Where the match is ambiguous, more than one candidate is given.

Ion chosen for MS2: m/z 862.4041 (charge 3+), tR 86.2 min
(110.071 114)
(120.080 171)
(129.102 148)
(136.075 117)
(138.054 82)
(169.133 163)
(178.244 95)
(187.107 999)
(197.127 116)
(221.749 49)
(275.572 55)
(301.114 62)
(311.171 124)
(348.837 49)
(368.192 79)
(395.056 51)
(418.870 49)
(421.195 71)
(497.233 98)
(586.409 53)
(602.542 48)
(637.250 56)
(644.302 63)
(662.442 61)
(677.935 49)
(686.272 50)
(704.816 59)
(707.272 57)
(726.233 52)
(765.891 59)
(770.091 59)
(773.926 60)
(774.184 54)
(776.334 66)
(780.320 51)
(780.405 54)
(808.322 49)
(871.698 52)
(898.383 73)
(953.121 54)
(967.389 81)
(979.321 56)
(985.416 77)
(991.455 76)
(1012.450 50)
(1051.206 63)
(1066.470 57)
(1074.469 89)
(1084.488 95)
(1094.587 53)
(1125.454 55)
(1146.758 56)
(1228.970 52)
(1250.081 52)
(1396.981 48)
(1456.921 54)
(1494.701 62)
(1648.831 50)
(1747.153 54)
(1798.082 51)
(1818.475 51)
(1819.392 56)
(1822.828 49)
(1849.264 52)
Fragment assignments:
187.11  y2
197.13  b2
311.17  b3
368.19  b4
497.23  b5
644.30  b6
1074.47  b10
1822.83  b16
1494.70  y14-NH3
169.13  a2
301.11  internal NGE
421.20  internal PWH
110.07  imm(H)
120.08  imm(F)
Putative peptide: PVNGEFSLDDLQPWHSFGADSVPA (90%)
Formula: C117H165N29O38
Monoisotopic mass: 2584.1870 Da
Precursor mass error: +1.3 ppm
Share of listed intensity explained: 43%
Cleavages seen: 8 of 23
Source protein: Amyloid-beta precursor protein (APP, P05067)
Taxon: Homo sapiens
Measured neutral mass: 2584.190 Da

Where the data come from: Sample origin: Homo sapiens. Experimental condition: material: tumor tissue; clinical group: clear cell renal cell carcinoma; extract: HLA class II peptides (Tü39 and L243 immunoprecipitation). Peptides analyzed as is, no protease digest. The measurements used LTQ Orbitrap as the mass spectrometer and HCD for fragmentation.